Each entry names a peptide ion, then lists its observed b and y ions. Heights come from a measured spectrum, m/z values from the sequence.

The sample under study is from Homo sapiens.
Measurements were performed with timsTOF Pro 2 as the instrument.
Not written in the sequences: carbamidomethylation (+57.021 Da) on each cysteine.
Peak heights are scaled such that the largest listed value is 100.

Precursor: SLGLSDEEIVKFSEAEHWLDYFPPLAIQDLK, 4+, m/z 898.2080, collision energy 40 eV
201.12 29 b2
371.23 14 b4
497.80 100 y9(2+)
503.28 26 y4
571.33 36 y10(2+)
616.37 20 y5
687.40 49 y6
831.37 26 b8
897.54 42 y8
944.46 10 b9
994.59 39 y9
1028.53 20 y17(2+)
1043.53 52 b10
1086.04 26 b19(2+)
1136.57 12 y19(2+)
1141.66 16 y10
1143.55 38 b20(2+)
1225.08 18 b21(2+)
1298.62 17 b22(2+)
1487.73 22 b26(2+)

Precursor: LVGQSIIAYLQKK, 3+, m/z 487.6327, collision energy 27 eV
213.16 63 b2
275.21 25 y2
398.24 27 b4
403.27 26 y3
485.27 21 b5
488.81 49 y8(2+)
516.35 74 y4
532.33 28 y9(2+)
624.87 26 y11(2+)
674.40 63 y12(2+)
679.41 43 y5
711.44 25 b7
750.45 100 y6
863.53 46 y7
976.62 29 y8
1063.65 29 y9
1191.71 22 y10

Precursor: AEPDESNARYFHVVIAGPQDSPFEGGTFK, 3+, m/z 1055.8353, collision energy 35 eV
864.92 19 b15(2+)
882.44 69 y8
900.44 76 b16(2+)
928.95 100 b17(2+)
969.47 60 y9
1366.63 59 y13
1649.82 77 y16

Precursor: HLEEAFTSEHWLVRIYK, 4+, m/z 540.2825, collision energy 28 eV
251.15 49 b2
364.17 62 b6(2+)
380.19 81 b3
414.70 39 b7(2+)
423.26 32 y3
489.30 30 y7(2+)
509.24 68 b4
557.83 43 y8(2+)
580.27 87 b5
622.35 42 y9(2+)
665.87 100 y10(2+)
678.43 33 y5
716.39 75 y11(2+)
727.34 50 b6
789.92 26 y12(2+)
791.51 10 y6
825.44 26 y13(2+)
828.39 34 b7
889.96 40 y14(2+)
977.59 33 y7
1044.46 9 b9

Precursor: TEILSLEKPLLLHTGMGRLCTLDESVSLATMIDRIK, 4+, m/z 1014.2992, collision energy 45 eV
344.18 73 b3
457.27 81 b4
531.32 91 y4
544.30 92 b5
644.41 92 y5
775.45 45 y6
786.42 65 b7
794.97 59 b14(2+)
876.50 70 y7
947.53 45 y8
1033.04 68 y18(2+)
1233.63 75 y22(2+)
1361.22 100 b24(2+)

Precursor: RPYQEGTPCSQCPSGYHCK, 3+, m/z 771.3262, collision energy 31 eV
444.20 54 y3
732.80 54 b12(2+)
740.79 70 y12(2+)
751.32 34 y6
824.85 85 b14(2+)
832.39 100 b7
848.37 45 y7
1008.40 14 y8
1304.57 32 b11
1480.58 26 y12

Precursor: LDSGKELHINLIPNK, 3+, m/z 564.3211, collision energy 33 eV
229.12 13 b2
261.16 22 y2
316.15 13 b3
358.21 100 y3
373.17 5 b4
406.26 9 y7(2+)
440.73 8 b8(2+)
471.29 12 y4
474.78 10 y8(2+)
497.27 21 b9(2+)
501.27 5 b5
531.33 8 y9(2+)
554.29 59 b10(2+)
584.38 18 y5
595.85 12 y10(2+)
610.84 43 b11(2+)
630.31 36 b6
659.90 12 y11(2+)
667.38 16 b12(2+)
688.41 27 y12(2+)
698.42 24 y6
731.92 46 y13(2+)
743.39 17 b7
772.93 9 b14(2+)
789.44 48 y14(2+)
811.50 22 y7
880.45 41 b8
948.56 14 y8
993.54 11 b9
1061.65 9 y9
1107.58 19 b10
1190.69 11 y10
1220.66 19 b11
1333.75 5 b12

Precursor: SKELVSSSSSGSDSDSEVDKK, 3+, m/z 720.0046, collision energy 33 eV
275.21 24 y2
345.18 66 b3
390.23 72 y3
454.22 100 y8(2+)
458.26 51 b4
489.30 54 y4
557.33 25 b5
583.76 37 y11(2+)
618.35 40 y5
627.28 84 y12(2+)
644.36 53 b6
670.79 78 y13(2+)
714.31 73 y14(2+)
731.39 42 b7
757.83 54 y15(2+)
801.34 72 y16(2+)
820.40 17 y7
850.88 39 y17(2+)
884.89 38 b18(2+)
907.42 34 y18(2+)
907.44 13 y8
942.40 57 b19(2+)
971.94 77 y19(2+)
992.49 12 b10
1049.51 32 b11
1109.50 45 y10
1166.52 54 y11
1253.55 31 y12
1340.58 18 y13

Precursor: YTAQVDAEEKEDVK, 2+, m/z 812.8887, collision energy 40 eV
246.18 76 y2
336.16 25 b3
361.21 76 y3
464.21 56 b4
490.25 100 y4
563.28 60 b5
618.35 73 y5
678.31 43 b6
747.39 70 y6
876.43 64 y7
878.39 36 b8
947.47 57 y8
1062.49 17 y9
1161.56 98 y10
1289.62 46 y11
1360.66 62 y12
1379.60 79 b12